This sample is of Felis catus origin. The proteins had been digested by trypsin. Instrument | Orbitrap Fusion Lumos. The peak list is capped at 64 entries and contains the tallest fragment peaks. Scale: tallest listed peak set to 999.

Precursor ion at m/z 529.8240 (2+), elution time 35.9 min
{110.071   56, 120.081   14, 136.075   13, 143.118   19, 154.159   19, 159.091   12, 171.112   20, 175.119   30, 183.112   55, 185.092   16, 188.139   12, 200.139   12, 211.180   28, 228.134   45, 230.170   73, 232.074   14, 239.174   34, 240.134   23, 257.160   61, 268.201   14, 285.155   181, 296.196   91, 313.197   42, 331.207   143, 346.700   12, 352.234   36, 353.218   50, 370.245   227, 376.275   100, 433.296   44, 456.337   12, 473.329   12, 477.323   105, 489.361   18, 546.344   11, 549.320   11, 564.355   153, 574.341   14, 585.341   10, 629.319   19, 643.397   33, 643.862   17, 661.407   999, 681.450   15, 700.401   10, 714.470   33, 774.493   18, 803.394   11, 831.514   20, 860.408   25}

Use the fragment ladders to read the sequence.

The precursor at m/z 529.8240, charge 2+, has a neutral mass of 1057.633 Da.

y series, reading in from the C-terminus, initial value water plus a proton (19.018):
y1 376.275: +357.257 = K(+229.16)
y2 477.323: +101.048 = T
y3 564.355: +87.032 = S
y4 661.407: +97.052 = P
y5 774.493: +113.086 = L/I
y6 831.514: +57.021 = G
Last y ion to whole peptide (MH+): 227.13 = tentatively A + R, or L/I + N, or Q + V, order unknown

b ladder from the N-terminus, baseline proton = 1.007:
b? 228.134: +227.127 = tentatively A + R, or L/I + N, or Q + V, order unknown
b? 285.155: +57.021 = G

These steps get as far as [gap 227.127]GLPSTK(tmt), leaving the gaps open. I and L are not distinguished.

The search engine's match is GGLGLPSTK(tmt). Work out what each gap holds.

227.127 = GGL (calculated 227.127)
Total: 1057.633 Da calculated, 1057.633 Da from the precursor.

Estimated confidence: very strong
What each peak is: 143.118 [GL-CO internal]; 171.112 [GL internal]; 185.092 [PS internal]; 200.139 [a3]; 228.134 [b3]; 230.170 [whole tag]; 257.160 [a4]; 285.155 [b4]; 331.207 [y4++]; 376.275 [y1]; 477.323 [y2]; 546.344 [y3-H2O]; 564.355 [y3]; 643.397 [y4-H2O]; 661.407 [y4]; 774.493 [y5]; 831.514 [y6]